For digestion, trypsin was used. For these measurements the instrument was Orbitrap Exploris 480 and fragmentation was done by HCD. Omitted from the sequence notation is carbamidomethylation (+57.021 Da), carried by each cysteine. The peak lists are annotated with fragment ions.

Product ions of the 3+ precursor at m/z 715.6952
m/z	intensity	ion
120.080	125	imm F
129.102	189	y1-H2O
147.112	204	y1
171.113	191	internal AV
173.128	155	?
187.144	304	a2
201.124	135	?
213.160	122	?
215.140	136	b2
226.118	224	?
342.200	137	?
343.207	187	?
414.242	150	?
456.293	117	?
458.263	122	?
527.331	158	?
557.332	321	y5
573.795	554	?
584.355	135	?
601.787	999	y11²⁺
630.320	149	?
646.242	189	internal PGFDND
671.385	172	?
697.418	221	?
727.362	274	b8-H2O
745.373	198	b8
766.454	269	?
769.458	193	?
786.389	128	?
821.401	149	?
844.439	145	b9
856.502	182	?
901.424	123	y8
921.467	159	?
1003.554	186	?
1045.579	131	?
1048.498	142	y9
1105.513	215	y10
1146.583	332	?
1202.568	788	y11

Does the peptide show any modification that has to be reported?
Modifications to report: none.

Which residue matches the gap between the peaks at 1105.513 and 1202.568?
A difference of 97.055 is observed; it matches proline (P), residue mass 97.053.

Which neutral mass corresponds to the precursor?
Neutral mass: 2144.064 Da; formula: (m/z − 1.00728) × 3.

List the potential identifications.
TLSDAVSAVVPGFDNDPIAEK [confident, 99%]
Likely interfering peptide: SIGQFNLSGIAPAR (2+, m/z 715.89): 201.124 b2, 343.207 y3, 414.242 y4, 527.331 y5, 584.355 y6, 671.385 y7, 1045.579 y10